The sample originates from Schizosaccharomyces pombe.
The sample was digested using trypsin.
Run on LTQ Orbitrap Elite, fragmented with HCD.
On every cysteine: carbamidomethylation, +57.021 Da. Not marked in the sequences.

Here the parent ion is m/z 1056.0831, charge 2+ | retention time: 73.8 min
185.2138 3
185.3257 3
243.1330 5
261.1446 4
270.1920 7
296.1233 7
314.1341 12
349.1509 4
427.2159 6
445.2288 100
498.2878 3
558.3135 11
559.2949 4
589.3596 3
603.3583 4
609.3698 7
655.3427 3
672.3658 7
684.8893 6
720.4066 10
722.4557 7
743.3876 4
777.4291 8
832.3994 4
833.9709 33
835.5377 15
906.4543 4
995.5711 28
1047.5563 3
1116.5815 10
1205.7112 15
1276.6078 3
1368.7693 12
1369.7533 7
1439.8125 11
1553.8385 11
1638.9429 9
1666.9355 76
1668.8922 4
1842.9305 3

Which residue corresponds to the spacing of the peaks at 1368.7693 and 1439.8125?
The interval measures 71.0432 and matches alanine (A), residue mass 71.0371.

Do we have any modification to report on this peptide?
No, there is none to report.

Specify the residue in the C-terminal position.
L/I (leucine or isoleucine).

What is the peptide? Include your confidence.
RIPEIILCPIYANLPSEL
Certainty: 99%

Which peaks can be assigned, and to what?
261.1446 [y_2 +EL]; 445.2288 [y_4 +PS]; 558.3135 [y_5 +L]; 743.3876 [y_7 +AN]; 906.4543 [y_8 +Y]; 270.1920 [b_2 +RI]; 609.3698 [b_5 +PEI]; 722.4557 [b_6 +I]; 835.5377 [b_7 +L]; 995.5711 [b_8 +C]; 1205.7112 [b_10 +PI]; 603.3583 [b_10++]; 1368.7693 [b_11 +Y]; 684.8893 [b_11++]; 1439.8125 [b_12 +A]; 720.4066 [b_12++]; 1553.8385 [b_13 +N]; 777.4291 [b_13++]; 1666.9355 [b_14 +L]; 833.9709 [b_14++]; 243.1330 [y_2-H2O]; 427.2159 [y_4-H2O]; 1638.9429 [a_14]; 296.1233 [internal-PSE-H2O]; 314.1341 [internal-PSE]; 349.1509 [internal-YAN]

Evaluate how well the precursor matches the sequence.
Theoretical m/z = 1056.0821, thus error = +0.9 ppm.

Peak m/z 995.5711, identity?
m/z 995.5711: b_8, the first 8 residues (RIPEIILC), charge 1+.

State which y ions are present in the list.
y2, y4, y5, y7 and y8.